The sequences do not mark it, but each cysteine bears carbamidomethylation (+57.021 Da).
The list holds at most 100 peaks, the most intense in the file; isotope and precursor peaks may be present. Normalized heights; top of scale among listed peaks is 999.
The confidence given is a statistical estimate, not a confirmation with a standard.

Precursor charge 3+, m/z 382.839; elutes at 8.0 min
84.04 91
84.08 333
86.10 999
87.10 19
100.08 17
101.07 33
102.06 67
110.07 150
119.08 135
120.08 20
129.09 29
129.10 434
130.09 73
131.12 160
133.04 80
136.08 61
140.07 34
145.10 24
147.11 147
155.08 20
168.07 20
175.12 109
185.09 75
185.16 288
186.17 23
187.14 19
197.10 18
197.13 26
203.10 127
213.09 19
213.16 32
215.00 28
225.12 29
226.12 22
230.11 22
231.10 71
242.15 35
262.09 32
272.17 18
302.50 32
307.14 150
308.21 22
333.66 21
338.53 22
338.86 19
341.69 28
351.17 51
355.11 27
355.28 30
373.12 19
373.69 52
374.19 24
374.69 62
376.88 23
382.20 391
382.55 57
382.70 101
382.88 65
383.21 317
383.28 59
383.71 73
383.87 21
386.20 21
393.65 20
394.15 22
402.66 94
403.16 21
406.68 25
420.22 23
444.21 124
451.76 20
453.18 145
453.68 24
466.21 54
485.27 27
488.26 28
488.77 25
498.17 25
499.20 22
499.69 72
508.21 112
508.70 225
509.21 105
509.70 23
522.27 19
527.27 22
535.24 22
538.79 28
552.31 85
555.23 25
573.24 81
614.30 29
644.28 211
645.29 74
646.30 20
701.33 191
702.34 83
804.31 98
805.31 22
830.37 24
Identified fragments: y1 (147.11), y2 (307.14), y3 (444.21), y4 (573.24), y5 (644.28), y6 (804.31), y6^2 (402.66), y7^2 (453.18), b2 (242.15), y1-H2O (129.10), y1-NH3 (130.09), y4-H2O (555.23), y6-H2O^2 (393.65), y6-NH3^2 (394.15), y8-H2O^2 (508.21), y8-NH3^2 (508.70), b2-NH3 (225.12), QT internal (230.11), TC internal (262.09), CAEH internal (498.17), immonium E-H2O (84.04), immonium K-NH3 (84.08), immonium L/I (86.10), immonium Q (101.07), immonium E (102.06), immonium H (110.07), immonium C(cam) (133.04), immonium L/I 13C (87.10), y6^2 13C (403.16), y7^2 13C (453.68), y8-NH3^2 13C (509.21), y5 13C (645.29), y6 13C (805.31)
Leading candidate: LQTCAEHCK
Estimated confidence: 99%
Lower-ranked matches: none
Mods: only the fixed ones
Formula: C45H75N15O16S2
Theoretical neutral mass: 1145.4958 Da
Explained intensity: 52%
Protein: Microtubule-actin cross-linking factor 1 (A0A7M7Q4I4)
Position in protein: 5466-5474
Order not shown by the fragments: L1-Q2

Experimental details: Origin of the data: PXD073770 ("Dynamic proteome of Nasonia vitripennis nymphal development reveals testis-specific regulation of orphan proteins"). The material is from Nasonia vitripennis. Cleavage enzyme: trypsin. Acquisition instrument: Q Exactive HF.